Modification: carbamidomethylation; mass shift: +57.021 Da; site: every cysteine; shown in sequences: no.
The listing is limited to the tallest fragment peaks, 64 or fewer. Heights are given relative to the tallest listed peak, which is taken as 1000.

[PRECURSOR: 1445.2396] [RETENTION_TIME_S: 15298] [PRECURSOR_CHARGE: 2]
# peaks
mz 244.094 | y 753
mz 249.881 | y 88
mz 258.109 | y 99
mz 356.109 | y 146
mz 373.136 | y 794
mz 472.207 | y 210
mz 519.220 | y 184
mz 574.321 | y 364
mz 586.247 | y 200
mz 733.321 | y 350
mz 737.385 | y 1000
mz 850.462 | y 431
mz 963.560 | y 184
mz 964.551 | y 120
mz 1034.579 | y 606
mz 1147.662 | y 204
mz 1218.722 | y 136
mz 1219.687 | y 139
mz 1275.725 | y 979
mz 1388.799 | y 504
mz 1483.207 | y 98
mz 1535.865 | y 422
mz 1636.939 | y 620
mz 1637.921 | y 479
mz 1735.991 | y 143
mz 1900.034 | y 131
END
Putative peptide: DQEVNFQEYVTFLGALALIYNEALK selected as M+1 (more likely than not, 80%) or DQEVNFQ[Deamidated]EYVTFLGALALIYNEALK (less likely, 10%)
Deamidation and a 13C precursor both add about 1 Da.
Organism: Homo sapiens
What each peak is for the leading candidate: y5 (574.321) | y6 +Y (737.385) | y7 +I (850.462) | y8 +L (963.560) | y9 +A (1034.579) | y10 +L (1147.662) | y11 +A (1218.722) | y12 +G (1275.725) | y13 +L (1388.799) | y14 +F (1535.865) | y15 +T (1636.939) | y16 +V (1735.991) | b2 +DQ (244.094) | b3 +E (373.136) | b4 +V (472.207) | b5 +N (586.247) | b6 +F (733.321) | b3-NH3 (356.109) | QE internal (258.109) | NFQE internal (519.220)

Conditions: Source organism: Homo sapiens. Experimental condition: material: cell line; strain: OVCAR3. enzyme=trypsin. Precursors were fragmented using HCD.